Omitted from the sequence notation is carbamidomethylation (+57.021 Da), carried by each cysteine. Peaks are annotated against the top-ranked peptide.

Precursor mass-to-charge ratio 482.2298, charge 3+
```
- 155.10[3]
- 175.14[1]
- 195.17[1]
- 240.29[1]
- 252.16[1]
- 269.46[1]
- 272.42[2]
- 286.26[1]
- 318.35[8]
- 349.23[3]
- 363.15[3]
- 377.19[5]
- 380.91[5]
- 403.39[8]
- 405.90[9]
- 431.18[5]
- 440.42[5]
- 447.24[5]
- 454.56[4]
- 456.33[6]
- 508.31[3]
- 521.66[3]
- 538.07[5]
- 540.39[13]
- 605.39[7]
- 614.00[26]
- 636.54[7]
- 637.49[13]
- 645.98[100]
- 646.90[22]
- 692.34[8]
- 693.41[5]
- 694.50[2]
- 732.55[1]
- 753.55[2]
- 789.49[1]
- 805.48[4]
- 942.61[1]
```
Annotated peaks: b2+ 155.10 | b3+ 252.16 | y5++ 318.35 | b4-NH3+ 349.23 | b7++ 377.19 | y7++ 403.39 | b8++ 405.90 | y11+++ 431.18 | b9++ 454.56 | y4+ 538.07 | y9++ 540.39 | y11++ 645.98 | y6+ 692.34 | y7+ 805.48
Likeliest peptide: GPPNHHLGPM[Oxidation]SER, probability 99%
Calculated mass: 1443.6677 Da; Precursor mass error: -0.1 ppm; Matched intensity: 58%; Bond coverage: 7 of 12; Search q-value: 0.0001; Protein: pre-mRNA 3' end processing protein WDR33 (Wdr33, Q8K4P0); Residues: 955-967; Measured neutral mass: 1443.668 Da; Order not shown by the fragments: G1-P2, M10-R13

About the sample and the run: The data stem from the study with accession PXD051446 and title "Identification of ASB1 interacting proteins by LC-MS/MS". The specimen is from Mus musculus. Experimental condition: material: testis; treatment: anti-ASB1 immunoprecipitation; extract: immunoprecipitate, in-gel tryptic digest. The peptides come from proteins digested with trypsin. Acquisition was done on LTQ Orbitrap Velos. Fragment m/z values are accurate only to about 0.5.